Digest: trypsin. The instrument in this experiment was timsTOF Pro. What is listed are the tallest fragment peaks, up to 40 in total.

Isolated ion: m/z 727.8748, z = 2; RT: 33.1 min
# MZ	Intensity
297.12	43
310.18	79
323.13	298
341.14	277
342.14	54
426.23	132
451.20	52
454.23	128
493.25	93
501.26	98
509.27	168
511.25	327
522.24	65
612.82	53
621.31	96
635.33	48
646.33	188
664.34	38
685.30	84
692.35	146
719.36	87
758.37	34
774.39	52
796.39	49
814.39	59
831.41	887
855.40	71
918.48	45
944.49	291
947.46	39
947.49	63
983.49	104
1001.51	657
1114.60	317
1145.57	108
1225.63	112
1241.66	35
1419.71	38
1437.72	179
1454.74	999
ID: (pyro)-QTQIGIGQHQAYK
Confidence in the match: very high
Modifications: cyclisation to pyroglutamate on the N-terminus
Chemical formula: C64H99N19O20
Calculated mass: 1453.7314 Da
Error: +2.5 ppm
Backbone bonds with an ion: 8 of 12
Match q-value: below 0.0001
Neutral mass: 1453.735 Da
Order not shown by the fragments: Q1-Q3, Q10-A11, Y12-K13
Peak identities: 310.18 (y2), 509.27 (y4), 646.33 (y5), 774.39 (y6), 831.41 (y7), 944.49 (y8), 1001.51 (y9), 501.26 (y9(2+)), 1114.60 (y10), 341.14 (b3), 454.23 (b4), 511.25 (b5), 1145.57 (b11), 814.39 (y7-NH3), 1225.63 (y11-NH3), 323.13 (b3-H2O), 426.23 (a4), 719.36 (parent-NH3(2+)), 1454.74 (parent), 451.20 (int. GQHQ)